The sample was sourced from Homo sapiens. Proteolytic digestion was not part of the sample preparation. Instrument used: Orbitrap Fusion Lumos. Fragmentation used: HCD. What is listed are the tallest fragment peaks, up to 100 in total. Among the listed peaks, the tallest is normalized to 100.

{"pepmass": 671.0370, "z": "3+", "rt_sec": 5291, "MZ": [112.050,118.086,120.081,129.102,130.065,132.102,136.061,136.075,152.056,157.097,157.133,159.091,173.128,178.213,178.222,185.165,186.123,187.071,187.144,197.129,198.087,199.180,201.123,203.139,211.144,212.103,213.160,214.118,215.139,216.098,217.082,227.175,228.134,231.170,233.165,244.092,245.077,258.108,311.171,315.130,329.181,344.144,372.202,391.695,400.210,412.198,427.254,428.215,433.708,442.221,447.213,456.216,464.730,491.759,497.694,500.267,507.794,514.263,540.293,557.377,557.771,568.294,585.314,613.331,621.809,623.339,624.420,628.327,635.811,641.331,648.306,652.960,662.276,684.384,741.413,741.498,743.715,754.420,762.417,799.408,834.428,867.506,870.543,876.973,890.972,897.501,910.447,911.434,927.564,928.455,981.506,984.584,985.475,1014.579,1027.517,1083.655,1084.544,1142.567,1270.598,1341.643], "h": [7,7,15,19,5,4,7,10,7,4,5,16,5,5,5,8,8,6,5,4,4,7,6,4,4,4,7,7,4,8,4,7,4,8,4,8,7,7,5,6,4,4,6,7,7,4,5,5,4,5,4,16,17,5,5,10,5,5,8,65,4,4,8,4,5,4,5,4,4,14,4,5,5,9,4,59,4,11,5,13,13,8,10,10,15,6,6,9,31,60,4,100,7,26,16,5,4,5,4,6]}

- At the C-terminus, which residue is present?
  Valine (V)

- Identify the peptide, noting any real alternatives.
  WGKVNVDEVGGEALGRLLV
Conf.: 0.99
Alternative assignments: n/a

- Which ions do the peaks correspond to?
  y10 984.584
y5 557.377
b8 928.455
y7 741.498
y9 927.564
int. VG-CO 129.102
b8 2+ 464.730
b8-NH3 2+ 456.216
W immonium 159.091
b9 1027.517
b17 2+ 890.972
b7 799.408
b16 2+ 834.428
y8 870.543
b6 684.384
b8-NH3 911.434
int. GK 186.123
b5 585.314
int. GGE 244.092
y2 231.170
y1 118.086
int. DE 245.077
y2-H2O 213.160
b7-NH3 2+ 391.695
int. LL-CO 199.180
int. GEA 258.108
int. VN 214.118
b7 2+ 400.210
int. LL 227.175
b3 372.202
b13 1341.643
int. GGEA 315.130
int. GE 187.071
b8-H2O 910.447
y15-NH3 2+ 762.417
y8-NH3 2+ 427.254
y11 1083.655
int. VNVD 428.215
b9 2+ 514.263
int. VDE 344.144
b12 2+ 635.811
b10 1084.544
int. DE-CO 217.082
b12 1270.598
int. VG 157.097
b5-NH3 568.294

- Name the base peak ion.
  Ion y10 is the peak at m/z 984.584: the last 10 residues (GGEALGRLLV), charge 1+.